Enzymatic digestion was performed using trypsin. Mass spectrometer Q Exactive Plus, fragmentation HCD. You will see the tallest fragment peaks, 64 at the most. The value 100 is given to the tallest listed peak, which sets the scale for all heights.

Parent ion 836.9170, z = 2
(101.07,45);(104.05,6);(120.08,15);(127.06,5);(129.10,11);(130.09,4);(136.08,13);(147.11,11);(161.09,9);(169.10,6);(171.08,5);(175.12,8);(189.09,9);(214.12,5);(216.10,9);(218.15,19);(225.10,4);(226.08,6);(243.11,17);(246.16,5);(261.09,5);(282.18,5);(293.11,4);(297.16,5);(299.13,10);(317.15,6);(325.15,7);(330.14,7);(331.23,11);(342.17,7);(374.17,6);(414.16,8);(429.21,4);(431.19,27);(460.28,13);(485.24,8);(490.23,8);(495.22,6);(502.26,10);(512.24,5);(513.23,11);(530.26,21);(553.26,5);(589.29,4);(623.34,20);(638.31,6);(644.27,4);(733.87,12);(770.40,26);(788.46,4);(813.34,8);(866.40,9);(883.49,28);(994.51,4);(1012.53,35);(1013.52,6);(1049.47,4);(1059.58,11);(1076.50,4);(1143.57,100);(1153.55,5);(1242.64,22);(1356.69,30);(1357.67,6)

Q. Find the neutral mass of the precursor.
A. Neutral mass = 2 × (m/z − 1.00728) = 1671.819 Da.

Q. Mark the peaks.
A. 147.11 [y1 +K], 218.15 [y2 +A], 331.23 [y3 +I], 460.28 [y4 +E], 623.34 [y5 +Y], 770.40 [y6 +F], 883.49 [y7 +L], 1012.53 [y8 +E], 1143.57 [y9 +M], 1242.64 [y10 +V], 1356.69 [y11 +N], 189.09 [b2 +TS], 317.15 [b3 +Q], 431.19 [b4 +N], 530.26 [b5 +V], 129.10 [y1-H2O], 130.09 [y1-NH3], 733.87 [y12-H2O++], 171.08 [b2-H2O], 299.13 [b3-H2O], 414.16 [b4-NH3], 512.24 [b5-H2O], 513.23 [b5-NH3], 644.27 [b6-NH3], 161.09 [a2], 502.26 [a5], 214.12 [internal-NV], 216.10 [internal-SQ], 243.11 [internal-QN], 261.09 [internal-ME], 293.11 [internal-YE], 330.14 [internal-SQN], 342.17 [internal-QNV], 374.17 [internal-MEL], 429.21 [internal-SQNV], 553.26 [internal-ELFY], 101.07 [imm. Q], 104.05 [imm. M], 120.08 [imm. F], 136.08 [imm. Y]

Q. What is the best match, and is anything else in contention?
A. TSQNVMELFYEIAK [99%]